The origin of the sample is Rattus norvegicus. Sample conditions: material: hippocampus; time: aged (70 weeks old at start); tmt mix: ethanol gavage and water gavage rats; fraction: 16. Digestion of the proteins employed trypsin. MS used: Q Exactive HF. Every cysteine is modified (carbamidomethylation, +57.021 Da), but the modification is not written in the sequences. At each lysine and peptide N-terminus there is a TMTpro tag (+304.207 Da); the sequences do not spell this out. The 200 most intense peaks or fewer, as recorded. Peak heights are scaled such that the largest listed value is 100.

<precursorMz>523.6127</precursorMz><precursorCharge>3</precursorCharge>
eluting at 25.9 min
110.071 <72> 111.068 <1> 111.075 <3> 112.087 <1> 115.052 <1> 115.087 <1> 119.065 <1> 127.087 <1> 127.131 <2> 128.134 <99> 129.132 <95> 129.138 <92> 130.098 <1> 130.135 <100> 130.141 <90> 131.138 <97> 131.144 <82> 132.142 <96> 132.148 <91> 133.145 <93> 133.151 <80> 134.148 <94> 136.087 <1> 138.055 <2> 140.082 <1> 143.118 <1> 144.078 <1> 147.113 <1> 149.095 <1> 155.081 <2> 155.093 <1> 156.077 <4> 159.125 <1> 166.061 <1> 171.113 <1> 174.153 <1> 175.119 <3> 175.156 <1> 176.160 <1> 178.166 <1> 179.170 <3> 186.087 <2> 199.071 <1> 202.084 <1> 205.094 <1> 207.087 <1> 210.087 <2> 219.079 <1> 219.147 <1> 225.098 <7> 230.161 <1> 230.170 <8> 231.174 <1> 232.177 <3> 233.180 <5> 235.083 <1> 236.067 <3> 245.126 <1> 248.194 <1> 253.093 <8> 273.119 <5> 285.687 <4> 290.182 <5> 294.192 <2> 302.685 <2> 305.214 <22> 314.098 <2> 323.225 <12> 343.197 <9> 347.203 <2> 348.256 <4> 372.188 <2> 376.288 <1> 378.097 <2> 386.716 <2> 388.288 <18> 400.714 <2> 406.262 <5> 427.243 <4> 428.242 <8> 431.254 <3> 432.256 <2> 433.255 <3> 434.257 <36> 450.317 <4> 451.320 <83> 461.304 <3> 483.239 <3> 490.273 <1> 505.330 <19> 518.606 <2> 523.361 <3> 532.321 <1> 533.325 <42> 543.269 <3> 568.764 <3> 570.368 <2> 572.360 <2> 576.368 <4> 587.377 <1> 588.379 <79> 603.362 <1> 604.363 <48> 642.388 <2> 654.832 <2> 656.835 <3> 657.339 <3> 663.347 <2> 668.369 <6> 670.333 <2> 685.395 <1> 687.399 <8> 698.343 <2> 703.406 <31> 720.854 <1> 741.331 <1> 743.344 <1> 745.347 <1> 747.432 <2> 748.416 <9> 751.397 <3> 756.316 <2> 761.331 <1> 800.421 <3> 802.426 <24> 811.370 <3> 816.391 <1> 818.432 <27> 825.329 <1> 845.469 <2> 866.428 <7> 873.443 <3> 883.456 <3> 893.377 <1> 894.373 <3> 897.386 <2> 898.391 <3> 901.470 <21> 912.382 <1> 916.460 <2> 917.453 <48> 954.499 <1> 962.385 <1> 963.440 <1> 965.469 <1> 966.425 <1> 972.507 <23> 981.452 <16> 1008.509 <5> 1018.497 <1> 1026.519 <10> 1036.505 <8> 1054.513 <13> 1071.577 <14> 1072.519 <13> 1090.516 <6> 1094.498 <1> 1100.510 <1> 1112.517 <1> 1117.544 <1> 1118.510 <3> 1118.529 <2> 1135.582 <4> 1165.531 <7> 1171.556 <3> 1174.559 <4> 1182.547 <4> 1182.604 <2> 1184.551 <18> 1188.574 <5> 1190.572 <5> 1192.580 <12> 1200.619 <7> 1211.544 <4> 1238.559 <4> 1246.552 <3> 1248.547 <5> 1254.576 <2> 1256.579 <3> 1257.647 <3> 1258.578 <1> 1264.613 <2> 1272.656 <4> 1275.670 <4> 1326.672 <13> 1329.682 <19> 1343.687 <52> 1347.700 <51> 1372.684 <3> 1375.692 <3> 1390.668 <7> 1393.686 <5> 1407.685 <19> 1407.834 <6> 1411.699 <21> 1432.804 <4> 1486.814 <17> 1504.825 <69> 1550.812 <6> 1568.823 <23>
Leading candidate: EVAM(ox)DDHK (confidence 99%)
Mods: oxidation on M4; Formula: C54[13C]14H111N13[15N]4O22S; Theoretical neutral mass: 1567.8161 Da; Bonds covered: 7 of 7; Protein match: Sodium/potassium-transporting ATPase subunit alpha-2 (Atp1a2, P06686); Residues: 36-43; Organism: Rattus norvegicus; Precursor neutral mass: 1567.816 Da
Ions assigned: 110.071 imm. H, 111.075 imm. H 13C, 127.131 reporter ion, 128.134 reporter ion, 129.132 reporter ion, 129.138 reporter ion, 130.135 reporter ion, 130.141 reporter ion, 131.138 reporter ion, 131.144 reporter ion, 132.142 reporter ion, 132.148 reporter ion, 133.145 reporter ion, 133.151 reporter ion, 134.148 reporter ion, 305.214 whole tag, 343.197 y3-18^2, 378.097 M(ox)DD internal, 400.714 y4-18^2, 406.262 a1, 434.257 b1, 451.320 y1, 483.239 y5^2, 505.330 a2, 533.325 b2, 570.368 y2-18, 576.368 a3, 588.379 y2, 604.363 b3, 685.395 y3-18, 687.399 b4-64, 703.406 y3, 751.397 b4, 800.421 y4-18, 802.426 b5-64, 818.432 y4, 866.428 b5, 901.470 y5-64, 917.453 b6-64, 963.440 b6-18, 965.469 y5, 972.507 y6-64, 981.452 b6, 1018.497 y6-18, 1036.505 y6, 1054.513 b7-64, 1071.577 y7-64, 1090.516 a7, 1100.510 b7-18, 1118.510 b7, 1135.582 y7, 1568.823 p